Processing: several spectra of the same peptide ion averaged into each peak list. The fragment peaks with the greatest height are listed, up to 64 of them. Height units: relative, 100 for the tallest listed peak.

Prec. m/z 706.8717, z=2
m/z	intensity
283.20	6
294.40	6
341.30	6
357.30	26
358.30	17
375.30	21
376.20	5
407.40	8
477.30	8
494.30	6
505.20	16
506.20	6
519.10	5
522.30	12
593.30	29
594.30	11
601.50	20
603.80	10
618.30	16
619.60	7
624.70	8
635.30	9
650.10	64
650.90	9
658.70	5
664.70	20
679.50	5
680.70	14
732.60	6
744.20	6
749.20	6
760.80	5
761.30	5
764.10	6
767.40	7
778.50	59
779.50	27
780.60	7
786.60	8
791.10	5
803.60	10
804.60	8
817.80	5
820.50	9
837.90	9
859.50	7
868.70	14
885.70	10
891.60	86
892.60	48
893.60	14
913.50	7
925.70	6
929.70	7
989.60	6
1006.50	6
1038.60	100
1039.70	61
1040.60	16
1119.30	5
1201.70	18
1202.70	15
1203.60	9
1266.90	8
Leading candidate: NPYFINAWLFK
Confidence in the match: confident
Share of listed intensity explained: 68%; Protein: Uncharacterized lyase C29B12.13 (SPAC29B12.13, O14034); Order not shown by the fragments: N6-A7, L9-K11
Marked peaks: b3-H2O at 357.30; b3 at 375.30; b3 isotope at 376.20; y3 at 407.40; a4 at 494.30; b4-NH3 at 505.20; b4-NH3 isotope at 506.20; b4 at 522.30; y4 at 593.30; y4 isotope at 594.30; y9++ at 601.50; b5-NH3 at 618.30; b5 at 635.30; y10++ at 650.10; y6 at 778.50; y6 isotope at 779.50; b7 at 820.50; y7 at 891.60; y7 isotope at 892.60; b8-NH3 at 989.60; b8 at 1006.50; y8 at 1038.60; y8 isotope at 1039.70; y9 at 1201.70; y9 isotope at 1202.70

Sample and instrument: The sample material stems from Schizosaccharomyces pombe. Which fragmentation method? CID. Low-resolution MS/MS; allow 0.5 m/z on fragment masses.